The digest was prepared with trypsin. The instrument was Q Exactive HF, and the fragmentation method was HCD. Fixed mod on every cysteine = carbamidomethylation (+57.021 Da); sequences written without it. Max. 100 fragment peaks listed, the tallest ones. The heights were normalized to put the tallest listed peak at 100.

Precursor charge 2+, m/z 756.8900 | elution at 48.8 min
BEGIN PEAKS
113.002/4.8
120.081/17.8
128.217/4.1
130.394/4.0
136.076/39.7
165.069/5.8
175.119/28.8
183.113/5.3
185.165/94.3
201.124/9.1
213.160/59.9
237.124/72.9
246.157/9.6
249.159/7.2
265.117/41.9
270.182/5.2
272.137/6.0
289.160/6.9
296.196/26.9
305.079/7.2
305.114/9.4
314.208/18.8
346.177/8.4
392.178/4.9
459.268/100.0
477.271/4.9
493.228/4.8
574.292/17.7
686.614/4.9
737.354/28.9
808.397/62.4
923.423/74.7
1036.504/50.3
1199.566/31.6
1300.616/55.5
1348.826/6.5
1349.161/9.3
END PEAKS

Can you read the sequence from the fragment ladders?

With m/z 756.8900 and charge 2+, the precursor has a neutral mass of 1511.765 Da.

The y ions, taken from the C-terminus, build up from water plus a proton (19.018):
y1 175.119: +156.101 = R
y2 289.160: +114.041 = N
y4 459.268: +170.108 = perhaps A + V, or G + L/I (order unknown)
y5 574.292: +115.024 = possibly D
y6 737.354: +163.062 = Y
y7 808.397: +71.043 = A
y8 923.423: +115.026 = D
y9 1036.504: +113.081 = L/I
y10 1199.566: +163.062 = Y
y11 1300.616: +101.050 = T
End of the y ladder to MH+: 212.16 = perhaps L/I + V (order unknown)

b series, N-terminal end first, starting from the mass of a proton (1.007):
b2 213.160: +212.153 = perhaps L/I + V (order unknown)
b3 314.208: +101.048 = T
b4 477.271: +163.063 = Y

Sequence with mass gaps: (212.153 Da)TYLDAY(115.024 Da)(170.108 Da)NR. Each L may be isoleucine.

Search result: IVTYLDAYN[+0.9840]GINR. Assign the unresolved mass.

212.153: IV, 212.152 by calculation
115.024: N[+0.9840], 115.027 by calculation
170.108: GI, 170.106 by calculation
The peptide's calculated mass is 1511.762 Da.

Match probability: 0.99
Interpreted peaks: 175.119 is y1+ +R; 289.160 is y2+ +N; 459.268 is y4+ +GI; 574.292 is y5+ +N[+0.9840]; 737.354 is y6+ +Y; 808.397 is y7+ +A; 923.423 is y8+ +D; 1036.504 is y9+ +L; 1199.566 is y10+ +Y; 1300.616 is y11+ +T; 213.160 is b2+ +IV; 314.208 is b3+ +T; 477.271 is b4+ +Y; 272.137 is y2-NH3+; 296.196 is b3-H2O+; 185.165 is a2+; 183.113 is internal VT-H2O; 201.124 is internal VT; 237.124 is internal TY-CO; 265.117 is internal TY; 493.228 is internal TYLD; 136.076 is imm(Y)